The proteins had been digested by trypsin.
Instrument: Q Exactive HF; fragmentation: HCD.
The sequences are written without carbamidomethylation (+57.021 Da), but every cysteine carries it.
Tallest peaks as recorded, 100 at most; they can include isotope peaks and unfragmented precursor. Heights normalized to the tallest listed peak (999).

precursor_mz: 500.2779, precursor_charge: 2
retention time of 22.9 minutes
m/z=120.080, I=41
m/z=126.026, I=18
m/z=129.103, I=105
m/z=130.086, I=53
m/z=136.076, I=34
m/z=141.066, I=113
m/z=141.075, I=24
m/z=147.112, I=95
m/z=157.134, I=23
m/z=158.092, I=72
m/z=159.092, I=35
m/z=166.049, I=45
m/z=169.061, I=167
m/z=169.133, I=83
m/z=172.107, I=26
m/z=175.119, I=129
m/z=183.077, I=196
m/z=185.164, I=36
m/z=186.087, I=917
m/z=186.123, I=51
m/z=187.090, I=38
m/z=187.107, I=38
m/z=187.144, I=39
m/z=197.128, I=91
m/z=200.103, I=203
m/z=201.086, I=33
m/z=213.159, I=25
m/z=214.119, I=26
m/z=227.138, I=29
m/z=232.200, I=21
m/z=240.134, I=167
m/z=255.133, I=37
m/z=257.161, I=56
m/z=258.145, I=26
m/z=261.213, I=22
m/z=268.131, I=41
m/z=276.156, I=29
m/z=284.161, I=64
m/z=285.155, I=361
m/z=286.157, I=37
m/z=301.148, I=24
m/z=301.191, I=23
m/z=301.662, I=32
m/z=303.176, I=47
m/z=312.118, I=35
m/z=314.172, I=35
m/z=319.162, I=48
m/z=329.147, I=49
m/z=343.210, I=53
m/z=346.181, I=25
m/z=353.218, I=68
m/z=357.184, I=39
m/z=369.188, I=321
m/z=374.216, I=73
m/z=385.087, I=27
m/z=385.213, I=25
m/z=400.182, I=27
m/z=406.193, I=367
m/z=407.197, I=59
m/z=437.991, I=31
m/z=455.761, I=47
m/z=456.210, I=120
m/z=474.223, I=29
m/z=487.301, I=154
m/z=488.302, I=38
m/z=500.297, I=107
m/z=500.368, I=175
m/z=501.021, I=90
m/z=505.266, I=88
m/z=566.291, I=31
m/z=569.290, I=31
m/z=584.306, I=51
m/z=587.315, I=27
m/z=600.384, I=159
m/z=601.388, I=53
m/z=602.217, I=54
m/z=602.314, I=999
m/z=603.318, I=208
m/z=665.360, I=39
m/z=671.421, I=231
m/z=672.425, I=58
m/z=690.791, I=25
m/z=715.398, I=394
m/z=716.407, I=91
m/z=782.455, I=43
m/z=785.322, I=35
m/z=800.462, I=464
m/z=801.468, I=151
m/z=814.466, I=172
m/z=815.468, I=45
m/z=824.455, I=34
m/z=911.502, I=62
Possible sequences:
#1 ANVLPVSGDK (high, 99%)
Modified residues: none
Precursor mass error: +1.6 ppm
Share of listed intensity explained: 54%
Cleavages seen: 7 of 9
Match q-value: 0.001
Precursor neutral mass: 998.541 Da
Marked peaks: 147.112: y1; 319.162: y3; 406.193: y4; 505.266: y5; 602.314: y6; 301.662: y6²⁺; 715.398: y7; 814.466: y8; 186.087: b2; 285.155: b3; 129.103: y1-H2O; 130.086: y1-NH3; 301.148: y3-H2O; 584.306: y6-H2O; 169.061: b2-NH3; 268.131: b3-NH3; 158.092: a2; 257.161: a3; 169.133: PV-CO internal; 185.164: VL-CO internal; 186.123: NV-CO internal; 187.107: VS internal; 197.128: PV internal; 213.159: VL internal; 214.119: NV internal; 284.161: PVS internal; 456.210: PVSGD internal; 187.090: b2 iso1; 286.157: b3 iso1; 407.197: y4 iso1; 603.318: y6 iso1; 716.407: y7 iso1; 815.468: y8 iso1